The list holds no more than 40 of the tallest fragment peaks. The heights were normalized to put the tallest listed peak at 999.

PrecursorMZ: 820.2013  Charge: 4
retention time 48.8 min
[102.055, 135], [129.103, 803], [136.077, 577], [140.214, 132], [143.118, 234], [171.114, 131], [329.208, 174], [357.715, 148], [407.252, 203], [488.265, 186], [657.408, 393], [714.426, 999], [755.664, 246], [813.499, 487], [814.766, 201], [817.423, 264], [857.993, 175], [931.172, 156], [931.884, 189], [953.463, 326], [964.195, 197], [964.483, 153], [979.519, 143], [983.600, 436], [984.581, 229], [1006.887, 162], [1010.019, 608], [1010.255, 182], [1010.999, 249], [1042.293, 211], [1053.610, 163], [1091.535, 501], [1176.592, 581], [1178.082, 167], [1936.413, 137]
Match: MEKVDIFQDIAERTGGDIYIGIVGPVRTGK - 0.60; or another sequence or form - 0.40
Interpreted peaks:
714.426: y7
129.103: y1-H2O
1010.019: b18^2+
1176.592: b21^2+
136.077: Imm-Y
1091.535: b19^2+
813.499: y8
983.600: y10
657.408: y6
953.463: b17^2+
143.118: int IG-CO
407.252: y8^2+
488.265: b4
329.208: y6^2+
357.715: y7^2+
102.055: Imm-E
171.114: int IG

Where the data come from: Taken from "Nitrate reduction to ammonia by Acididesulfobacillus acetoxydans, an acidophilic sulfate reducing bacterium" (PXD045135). The sample material stems from Acididesulfobacillus acetoxydans. Recorded for this sample: strain: DSM 29876; material: cells; medium: anoxic basal medium with glycerol and yeast extract; time: mid-exponential phase; treatment: sulfate as electron acceptor (20 mM sulfate). The sample was digested using trypsin. Mass spectrometer Orbitrap Exploris 480, fragmentation HCD.